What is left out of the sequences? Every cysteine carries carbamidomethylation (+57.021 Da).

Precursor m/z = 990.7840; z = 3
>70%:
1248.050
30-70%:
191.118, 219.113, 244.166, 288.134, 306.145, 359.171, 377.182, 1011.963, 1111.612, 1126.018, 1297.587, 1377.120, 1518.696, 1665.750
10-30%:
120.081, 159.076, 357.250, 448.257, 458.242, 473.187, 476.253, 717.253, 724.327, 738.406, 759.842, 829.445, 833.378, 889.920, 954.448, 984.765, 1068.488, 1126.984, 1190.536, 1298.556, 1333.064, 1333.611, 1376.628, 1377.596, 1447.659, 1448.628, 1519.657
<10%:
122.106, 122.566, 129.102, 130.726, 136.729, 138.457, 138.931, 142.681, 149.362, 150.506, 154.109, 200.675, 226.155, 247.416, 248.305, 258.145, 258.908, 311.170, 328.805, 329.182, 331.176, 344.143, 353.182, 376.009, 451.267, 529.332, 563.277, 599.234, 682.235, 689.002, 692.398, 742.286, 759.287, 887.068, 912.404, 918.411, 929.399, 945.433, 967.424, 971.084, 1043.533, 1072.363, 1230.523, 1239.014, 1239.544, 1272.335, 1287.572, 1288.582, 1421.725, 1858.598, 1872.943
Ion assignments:
y2 +PK 244.166
y3 +L 357.250
y5 +TA 529.332
y6 +Y 692.398
y7 +H 829.445
y9 +DV 1043.533
y12 +CED 1447.659
y12^2 724.327
y13 +A 1518.696
y13^2 759.842
y14 +F 1665.750
y14^2 833.378
y15^2 +I 889.920
y16^2 +E 954.448
y17^2 +D 1011.963
y18^2 +L 1068.488
y19^2 +D 1126.018
y20^2 +E 1190.536
y21^2 +D 1248.050
y22^2 +V 1297.587
y24^2 +SA 1376.628
b2 +AF 219.113
b3 +S 306.145
b4 +A 377.182
b5 +V 476.253
y1-H2O 129.102
y2-H2O 226.155
y16-H2O^2 945.433
y21-NH3^2 1239.544
y22-H2O^2 1288.582
b3-H2O 288.134
b4-H2O 359.171
b5-H2O 458.242
b12-H2O 1287.572
b23-H2O^2 1298.556
a2 191.118
a5 448.257
p-H2O^3 984.765
SA internal 159.076
SAV internal 258.145
VDE internal 344.143
DEDL internal 473.187
F immonium 120.081
y24^2 isotope 1377.120
Match: AFSAVDEDLDEIFACEDDVHYTALPK
Chance of being right: 99%
Mods: only the fixed ones
Share of listed intensity explained: 74%
Bonds covered: 19 of 25
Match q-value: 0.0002
Species: Schizosaccharomyces pombe
Order not fixed by the main ion series: A1-F2, C15-D17, D18-V19, T22-A23, P25-K26

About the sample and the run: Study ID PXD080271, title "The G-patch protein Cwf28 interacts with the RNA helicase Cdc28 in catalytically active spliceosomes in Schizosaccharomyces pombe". Sample source (organism): Schizosaccharomyces pombe. Conditions of this sample: strain: h- cwf28-TAP::KanMX4; genotype: Cwf28 C-terminally TAP-tagged; material: tandem affinity purification eluate from cells; treatment: bait: Cwf28-TAP; medium: YE + 5S, 32 °C; extract: tandem affinity purification, tryptic digest. Enzyme: trypsin. Setup: LTQ Orbitrap Elite, HCD.